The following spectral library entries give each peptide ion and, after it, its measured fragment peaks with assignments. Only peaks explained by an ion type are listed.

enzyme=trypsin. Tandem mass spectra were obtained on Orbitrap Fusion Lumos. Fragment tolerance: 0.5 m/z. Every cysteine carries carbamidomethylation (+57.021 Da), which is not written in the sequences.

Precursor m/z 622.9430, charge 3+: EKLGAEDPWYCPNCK
129.1/172 "y1-H2O"
136.1/434 "immonium Y"
147.1/50 "y1"
159.0/482 "immonium W"
240.2/167 "b2-H2O"
258.2/96 "b2"
259.7/68 "y4^2+"
307.1/242 "y2"
339.7/83 "y5^2+"
371.2/143 "b3"
372.1/167 "b7^2+"
404.2/77 "y3-NH3"
410.1/49 "b4-H2O"
421.1/144 "y3"
481.2/53 "b5-H2O"
500.2/73 "y4-H2O"
518.2/1000 "y4"
562.7/70 "y8^2+"
610.3/155 "b6-H2O"
628.3/94 "b6"
660.2/70 "y5-H2O"
661.2/96 "y5-NH3"
678.3/448 "y5"
679.4/87 "y5 13C"
743.3/242 "b7"
840.5/73 "b8"
841.3/527 "y6"
842.2/45 "y6 13C"
How sure: 99%

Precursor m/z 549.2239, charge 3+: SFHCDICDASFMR
110.1/269 "immonium H"
120.0/155 "immonium F"
157.1/77 "y1-H2O"
158.1/81 "y1-NH3"
175.1/252 "y1"
207.2/152 "a2"
235.1/63 "b2"
288.1/106 "y2-H2O"
306.2/228 "y2"
324.2/177 "b5^2+"
372.2/286 "b3"
436.2/103 "y3-NH3"
453.1/428 "y3"
523.3/86 "y4-NH3"
532.2/226 "b4"
540.2/1000 "y4"
541.0/88 "y4 13C"
593.2/74 "y5-H2O"
594.2/77 "y5-NH3"
611.3/619 "y5"
612.2/64 "y5 13C"
647.2/990 "b5"
648.2/53 "b5 13C"
708.3/125 "y6-H2O"
726.3/903 "y6"
727.4/93 "y6 13C"
742.2/66 "b6-H2O"
760.3/364 "b6"
868.3/78 "y7-H2O"
886.3/332 "y7"
How sure: 99%

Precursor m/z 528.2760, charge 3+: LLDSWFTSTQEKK
120.2/209 "immonium F"
129.1/135 "y1-H2O"
130.1/143 "y1-NH3"
147.1/101 "y1"
159.1/1000 "immonium W"
199.2/930 "a2"
227.2/233 "b2"
258.1/80 "y2-NH3"
275.2/158 "y2"
360.9/56 "y6^2+"
386.3/83 "y3-H2O"
404.2/70 "y3"
429.2/48 "b4"
484.9/101 "y8^2+"
532.3/69 "y4"
577.8/189 "y9^2+"
621.3/229 "y10^2+"
633.3/196 "y5"
669.8/109 "y11-H2O^2+"
678.8/227 "y11^2+"
720.4/455 "y6"
735.4/158 "y12^2+"
821.4/917 "y7"
822.3/134 "y7 13C"
950.5/49 "b8"
968.4/303 "y8"
969.5/43 "y8 13C"
How sure: 99%

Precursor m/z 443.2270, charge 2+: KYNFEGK
129.2/1000 "y1-H2O"
136.2/387 "immonium Y"
147.0/265 "y1"
186.1/118 "y2-H2O"
204.2/346 "y2"
275.2/197 "b2-NH3"
333.2/184 "y3"
434.4/259 "prec-H2O^2+"
480.3/164 "y4"
553.2/77 "b4"
594.1/71 "y5"
757.3/529 "y6"
How sure: 99%

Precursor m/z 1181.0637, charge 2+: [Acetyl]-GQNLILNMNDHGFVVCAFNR
110.1/129 "immonium H"
175.1/72 "y1"
200.1/157 "a2"
228.1/325 "b2"
314.2/96 "a3"
325.2/110 "b3-NH3"
342.1/1000 "b3"
427.1/163 "a4"
436.3/58 "y3"
455.2/694 "b4"
456.1/37 "b4 13C"
507.2/86 "y4"
568.3/221 "b5"
667.2/126 "y5"
766.4/194 "y6"
840.9/158 "y14^2+"
865.5/122 "y7"
897.5/95 "y15^2+"
1206.4/53 "y10"
1663.7/42 "y14-NH3"
1680.8/44 "y14"
How sure: 99%